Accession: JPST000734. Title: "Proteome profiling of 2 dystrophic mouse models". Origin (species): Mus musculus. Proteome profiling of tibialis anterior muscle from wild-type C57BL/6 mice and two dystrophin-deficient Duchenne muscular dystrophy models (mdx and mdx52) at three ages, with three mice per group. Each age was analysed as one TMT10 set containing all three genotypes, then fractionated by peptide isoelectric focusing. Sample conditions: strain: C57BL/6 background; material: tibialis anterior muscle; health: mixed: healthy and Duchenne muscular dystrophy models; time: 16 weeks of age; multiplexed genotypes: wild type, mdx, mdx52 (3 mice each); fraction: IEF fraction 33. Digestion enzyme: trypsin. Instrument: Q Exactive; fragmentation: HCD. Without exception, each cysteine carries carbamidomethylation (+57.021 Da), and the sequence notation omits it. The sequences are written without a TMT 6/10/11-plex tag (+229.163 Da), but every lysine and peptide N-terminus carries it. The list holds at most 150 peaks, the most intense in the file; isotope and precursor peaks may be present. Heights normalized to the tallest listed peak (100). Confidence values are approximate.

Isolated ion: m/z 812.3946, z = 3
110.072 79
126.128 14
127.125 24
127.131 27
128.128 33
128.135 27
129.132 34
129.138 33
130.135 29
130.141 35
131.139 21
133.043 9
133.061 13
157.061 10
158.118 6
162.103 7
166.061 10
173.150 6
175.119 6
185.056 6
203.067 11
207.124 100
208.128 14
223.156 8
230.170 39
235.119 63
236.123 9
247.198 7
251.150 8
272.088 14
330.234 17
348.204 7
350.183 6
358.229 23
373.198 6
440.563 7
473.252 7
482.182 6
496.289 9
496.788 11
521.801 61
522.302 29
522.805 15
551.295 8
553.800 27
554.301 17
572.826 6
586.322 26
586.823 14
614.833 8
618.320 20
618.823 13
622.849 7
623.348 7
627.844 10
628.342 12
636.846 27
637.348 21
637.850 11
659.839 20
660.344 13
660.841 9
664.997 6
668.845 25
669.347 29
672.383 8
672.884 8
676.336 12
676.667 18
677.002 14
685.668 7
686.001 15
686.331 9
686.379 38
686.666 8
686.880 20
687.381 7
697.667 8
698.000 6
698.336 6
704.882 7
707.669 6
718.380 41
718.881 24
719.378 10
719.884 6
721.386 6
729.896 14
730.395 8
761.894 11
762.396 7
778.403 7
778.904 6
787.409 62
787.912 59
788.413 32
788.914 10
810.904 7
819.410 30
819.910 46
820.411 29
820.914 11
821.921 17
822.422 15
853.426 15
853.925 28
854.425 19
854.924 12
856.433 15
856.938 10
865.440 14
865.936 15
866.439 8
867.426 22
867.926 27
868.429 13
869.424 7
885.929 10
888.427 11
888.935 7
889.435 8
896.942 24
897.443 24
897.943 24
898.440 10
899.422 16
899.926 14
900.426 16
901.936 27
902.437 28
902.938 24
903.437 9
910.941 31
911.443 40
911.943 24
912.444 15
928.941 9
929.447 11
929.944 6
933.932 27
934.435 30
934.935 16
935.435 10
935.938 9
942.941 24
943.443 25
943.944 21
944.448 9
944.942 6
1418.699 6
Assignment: QM[Oxidation]EKDETVSDCSPHIAN
Estimated probability: 0.99
Elemental formula: C94[13C]8H165N25[15N]2O37S2; Error: +4.5 ppm; Explained intensity: 41%; Measured neutral mass: 2434.162 Da; Cleavage: one end was not made by the enzyme; Order not shown by the fragments: M2-K4, P13-A16
Identified fragments: 110.072 (imm H), 126.128 (tag reporter), 127.125 (tag reporter), 127.131 (tag reporter), 128.128 (tag reporter), 128.135 (tag reporter), 129.132 (tag reporter), 129.138 (tag reporter), 130.135 (tag reporter), 130.141 (tag reporter), 131.139 (tag reporter), 133.043 (imm C(cam)), 133.061 (y1), 230.170 (whole tag), 330.234 (a1), 348.204 (int(PHI)), 358.229 (b1), 482.182 (int(CSPH)), 496.289 (b4++), 496.788 (b4++ iso1), 551.295 (y5), 553.800 (b5++), 554.301 (b5++ iso1), 618.320 (b6++), 618.823 (b6++ iso1), 659.839 (b7-H2O++), 660.344 (b7-H2O++ iso1), 660.841 (b7-H2O++ iso2), 668.845 (b7++), 669.347 (b7++ iso1), 718.380 (b8++), 718.881 (b8++ iso1), 719.378 (b8++ iso2), 719.884 (b8++ iso3), 761.894 (b9++), 762.396 (b9++ iso1), 819.410 (b10++), 819.910 (b10++ iso1), 820.411 (b10++ iso2), 820.914 (b10++ iso3), 899.422 (b11++), 899.926 (b11++ iso1), 900.426 (b11++ iso2), 933.932 (b12-H2O++), 934.435 (b12-H2O++ iso1), 934.935 (b12-H2O++ iso2), 935.435 (b12-H2O++ iso3), 942.941 (b12++), 943.443 (b12++ iso1), 943.944 (b12++ iso2), 944.448 (b12++ iso3)